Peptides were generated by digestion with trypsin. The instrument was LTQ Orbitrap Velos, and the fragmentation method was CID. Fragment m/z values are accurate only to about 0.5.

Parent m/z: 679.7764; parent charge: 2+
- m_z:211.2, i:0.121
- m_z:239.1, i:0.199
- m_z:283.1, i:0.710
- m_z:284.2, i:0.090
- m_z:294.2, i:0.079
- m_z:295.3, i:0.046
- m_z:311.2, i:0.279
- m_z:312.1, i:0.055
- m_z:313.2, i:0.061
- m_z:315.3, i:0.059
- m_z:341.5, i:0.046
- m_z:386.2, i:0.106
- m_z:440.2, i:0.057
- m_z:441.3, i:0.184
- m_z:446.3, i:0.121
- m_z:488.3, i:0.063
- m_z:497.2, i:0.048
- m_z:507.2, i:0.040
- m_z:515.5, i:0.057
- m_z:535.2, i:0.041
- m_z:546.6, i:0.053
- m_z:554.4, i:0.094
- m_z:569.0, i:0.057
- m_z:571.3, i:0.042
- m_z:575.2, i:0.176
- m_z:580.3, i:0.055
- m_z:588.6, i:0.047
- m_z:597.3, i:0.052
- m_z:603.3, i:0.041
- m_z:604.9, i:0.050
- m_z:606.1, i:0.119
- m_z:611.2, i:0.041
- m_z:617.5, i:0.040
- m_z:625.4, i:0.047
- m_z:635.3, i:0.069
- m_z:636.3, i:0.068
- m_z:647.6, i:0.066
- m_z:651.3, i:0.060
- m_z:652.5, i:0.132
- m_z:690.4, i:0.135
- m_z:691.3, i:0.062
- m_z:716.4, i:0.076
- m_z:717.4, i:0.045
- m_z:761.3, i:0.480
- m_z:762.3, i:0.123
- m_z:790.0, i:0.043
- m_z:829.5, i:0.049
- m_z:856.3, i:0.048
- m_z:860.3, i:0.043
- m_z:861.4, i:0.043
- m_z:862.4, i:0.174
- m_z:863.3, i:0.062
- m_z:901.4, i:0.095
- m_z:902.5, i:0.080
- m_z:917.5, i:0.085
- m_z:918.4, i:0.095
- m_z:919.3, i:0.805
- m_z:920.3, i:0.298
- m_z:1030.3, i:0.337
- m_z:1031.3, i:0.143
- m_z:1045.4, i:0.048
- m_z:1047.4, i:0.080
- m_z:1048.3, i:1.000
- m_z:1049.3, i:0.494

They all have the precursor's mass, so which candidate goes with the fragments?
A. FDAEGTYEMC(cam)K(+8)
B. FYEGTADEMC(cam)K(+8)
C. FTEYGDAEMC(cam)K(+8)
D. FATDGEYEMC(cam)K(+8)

Answer: B

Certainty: high, 99%
Peak identities: 315.3 [y2 +C(cam)K(+8)], 446.3 [y3 +M], 575.2 [y4 +E], 690.4 [y5 +D], 761.3 [y6 +A], 862.4 [y7 +T], 919.3 [y8 +G], 1048.3 [y9 +E], 311.2 [b2 +FY], 440.2 [b3 +E], 497.2 [b4 +G], 901.4 [y8-H2O], 580.3 [b5-H2O], 651.3 [b6-H2O], 283.1 [a2], 691.3 [y5 iso1], 762.3 [y6 iso1], 863.3 [y7 iso1], 920.3 [y8 iso1], 1049.3 [y9 iso1]